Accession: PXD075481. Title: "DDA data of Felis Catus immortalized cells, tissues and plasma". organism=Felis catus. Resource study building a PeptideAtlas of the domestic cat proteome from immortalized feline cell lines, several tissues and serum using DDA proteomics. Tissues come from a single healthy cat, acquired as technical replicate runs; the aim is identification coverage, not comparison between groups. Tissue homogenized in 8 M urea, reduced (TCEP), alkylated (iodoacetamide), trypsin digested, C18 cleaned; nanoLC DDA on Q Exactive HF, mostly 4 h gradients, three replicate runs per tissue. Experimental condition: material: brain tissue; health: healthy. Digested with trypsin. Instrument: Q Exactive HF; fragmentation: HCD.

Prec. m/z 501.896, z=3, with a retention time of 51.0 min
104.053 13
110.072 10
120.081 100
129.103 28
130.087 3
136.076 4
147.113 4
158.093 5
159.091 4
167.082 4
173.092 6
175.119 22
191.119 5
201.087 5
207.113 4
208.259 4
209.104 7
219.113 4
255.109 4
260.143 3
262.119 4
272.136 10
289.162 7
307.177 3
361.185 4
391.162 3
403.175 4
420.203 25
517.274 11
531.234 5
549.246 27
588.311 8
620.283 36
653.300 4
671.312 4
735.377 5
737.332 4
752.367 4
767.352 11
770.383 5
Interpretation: MKFNESFAEMNR
Confidence in the match: 98%
Next best: none close
Calculated monoisotopic mass: 1502.6646 Da
Explained intensity: 71%
Cleavages seen: 7 of 11
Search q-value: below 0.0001
Source protein: Cytochrome c oxidase subunit 4 (COX4I1, A0ABI7WGZ5)
Location: 93-104
Protein's organism: Felis catus
Neutral mass: 1502.666 Da
Stretches of unproven order: M1-K2, F3-S6
What each peak is: 104.053 [immonium M], 120.081 [immonium F], 158.093 [y1-NH3], 173.092 [internal-AE-CO], 175.119 [y1], 191.119 [internal-FA-CO], 201.087 [internal-AE], 219.113 [internal-FA], 260.143 [b2], 262.119 [internal-FN], 272.136 [y2-NH3], 289.162 [y2], 391.162 [internal-FNE], 403.175 [y3-NH3], 420.203 [y3], 531.234 [y4-H2O], 549.246 [y4], 620.283 [y5], 737.332 [b6], 767.352 [y6]